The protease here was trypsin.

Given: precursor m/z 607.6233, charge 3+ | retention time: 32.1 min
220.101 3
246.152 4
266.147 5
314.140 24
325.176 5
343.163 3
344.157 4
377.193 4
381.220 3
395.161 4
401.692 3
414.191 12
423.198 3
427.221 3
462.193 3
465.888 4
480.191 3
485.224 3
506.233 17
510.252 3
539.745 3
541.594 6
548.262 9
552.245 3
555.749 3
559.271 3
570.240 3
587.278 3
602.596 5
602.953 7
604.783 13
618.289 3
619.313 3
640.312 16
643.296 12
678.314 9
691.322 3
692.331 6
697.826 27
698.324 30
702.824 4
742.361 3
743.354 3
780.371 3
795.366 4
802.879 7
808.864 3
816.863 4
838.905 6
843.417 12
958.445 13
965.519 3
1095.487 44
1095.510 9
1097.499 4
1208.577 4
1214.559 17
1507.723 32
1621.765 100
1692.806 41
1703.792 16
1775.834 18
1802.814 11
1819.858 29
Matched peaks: 246.152 [y2 +AR] | 377.193 [y3 +M] | 506.233 [y4 +E] | 643.296 [y5 +H] | 742.361 [y6 +V] | 843.417 [y7 +T] | 958.445 [y8 +D] | 1095.510 [y9 +H] | 548.262 [y9^2] | 1208.577 [y10 +I] | 640.312 [y11^2 +A] | 697.826 [y12^2 +D] | 1507.723 [y13 +L] | 1621.765 [y14 +N] | 1692.806 [y15 +A] | 314.140 [b3 +(+57.02)-AAN] | 539.745 [y9-NH3^2] | 802.879 [y14-NH3^2] | 698.324 [y12^2+i]
Plausible peptides: {"(+57.02)-AANLDAIHDTVHEMAR": "85%"}
Formula: C75H121N25O26S
Theoretical neutral mass: 1819.8635 Da
Explained intensity: 55%
Backbone bonds with an ion: 14 of 15
Order taken from the database: A15-R16